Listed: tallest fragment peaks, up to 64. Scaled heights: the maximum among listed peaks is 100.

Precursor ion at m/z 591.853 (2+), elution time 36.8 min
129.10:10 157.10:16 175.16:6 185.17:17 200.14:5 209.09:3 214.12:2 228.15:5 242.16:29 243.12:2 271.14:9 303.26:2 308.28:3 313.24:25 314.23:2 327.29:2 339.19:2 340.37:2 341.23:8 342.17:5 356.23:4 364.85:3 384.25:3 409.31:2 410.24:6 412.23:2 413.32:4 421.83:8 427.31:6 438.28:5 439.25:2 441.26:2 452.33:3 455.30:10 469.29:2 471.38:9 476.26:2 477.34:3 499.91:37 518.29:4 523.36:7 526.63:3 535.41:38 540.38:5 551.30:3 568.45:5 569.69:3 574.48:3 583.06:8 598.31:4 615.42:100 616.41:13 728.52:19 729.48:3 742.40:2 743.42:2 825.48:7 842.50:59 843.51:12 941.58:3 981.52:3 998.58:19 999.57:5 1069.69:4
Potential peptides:
  IAGVNLPTNKR (0.70)
  IAGVNIPTNKR (0.25)
These differ only by I and L, which have the same mass.
Precursor neutral mass: 1181.691 Da
Annotation, assuming the first:
- 157.10: y(1)-H2O or a(2)
- 175.16: y(1)
- 185.17: b(2)
- 214.12: a(3)
- 242.16: b(3)
- 303.26: y(2)
- 308.28: y(5)++
- 313.24: a(4)
- 341.23: b(4)
- 364.85: y(6)++
- 421.83: y(7)++
- 427.31: a(5)
- 438.28: b(5)-NH3
- 455.30: b(5)
- 471.38: y(8)++
- 499.91: y(9)++
- 518.29: y(4)
- 535.41: y(10)++
- 540.38: a(6)
- 551.30: b(6)-NH3
- 568.45: b(6)
- 583.06: prec-H2O++
- 598.31: y(5)-NH3
- 615.42: y(5)
- 616.41: y(5) M+1
- 728.52: y(6)
- 729.48: y(6) M+1
- 825.48: y(7)-NH3
- 842.50: y(7)
- 843.51: y(7) M+1
- 941.58: y(8)
- 981.52: y(9)-NH3
- 998.58: y(9)
- 999.57: y(9) M+1
- 1069.69: y(10)

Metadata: The study covers Rhizobium sp. Leaf68 and Sphingomonas sp. Leaf257. Peptides were generated by digestion with trypsin. Setup: Orbitrap Fusion, HCD. Low-resolution MS/MS; allow 0.5 m/z on fragment masses.